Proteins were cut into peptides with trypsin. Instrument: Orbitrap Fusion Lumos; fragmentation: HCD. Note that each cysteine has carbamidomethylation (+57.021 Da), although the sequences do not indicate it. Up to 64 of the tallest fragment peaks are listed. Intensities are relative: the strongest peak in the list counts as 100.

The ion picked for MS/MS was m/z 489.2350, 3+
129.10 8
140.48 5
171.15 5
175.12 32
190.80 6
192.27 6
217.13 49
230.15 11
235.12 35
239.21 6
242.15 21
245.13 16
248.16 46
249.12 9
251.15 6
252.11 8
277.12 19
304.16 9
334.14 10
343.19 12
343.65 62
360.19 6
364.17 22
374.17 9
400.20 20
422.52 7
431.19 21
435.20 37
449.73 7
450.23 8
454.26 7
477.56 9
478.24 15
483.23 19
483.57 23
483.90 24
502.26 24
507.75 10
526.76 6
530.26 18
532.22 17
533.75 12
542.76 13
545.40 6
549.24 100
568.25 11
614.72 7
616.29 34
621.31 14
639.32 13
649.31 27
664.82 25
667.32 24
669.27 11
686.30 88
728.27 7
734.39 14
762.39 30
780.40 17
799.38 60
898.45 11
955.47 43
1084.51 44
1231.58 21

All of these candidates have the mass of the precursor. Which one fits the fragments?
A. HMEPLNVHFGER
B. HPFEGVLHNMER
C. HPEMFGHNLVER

Answer: B

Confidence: almost certain
Labelled peaks:
- y1+, 175.12
- internal PF-CO, 217.13
- b2+, 235.12
- internal PF, 245.13
- internal FE-CO, 249.12
- internal LH, 251.15
- internal HN, 252.11
- internal FE, 277.12
- y2+, 304.16
- internal FEG, 334.14
- y5++, 343.65
- b3-H2O+, 364.17
- internal PFE, 374.17
- y6++, 400.20
- internal PFEG, 431.19
- y3+, 435.20
- y7++, 449.73
- b8-H2O++, 450.23
- y8++, 478.24
- p-H2O+++, 483.23
- p-H2O+++ M+1, 483.57
- p-H2O+++ M+2, 483.90
- internal PFEGV, 530.26
- y4-NH3+, 532.22
- y9-H2O++, 533.75
- y9++, 542.76
- y4+, 549.24
- b5+, 568.25
- y10++, 616.29
- a6+, 639.32
- b6-H2O+, 649.31
- y11++, 664.82
- b6+, 667.32
- y5-NH3+, 669.27
- y5+, 686.30
- b7-H2O+, 762.39
- b7+, 780.40
- y6+, 799.38
- y7+, 898.45
- y8+, 955.47
- y9+, 1084.51
- y10+, 1231.58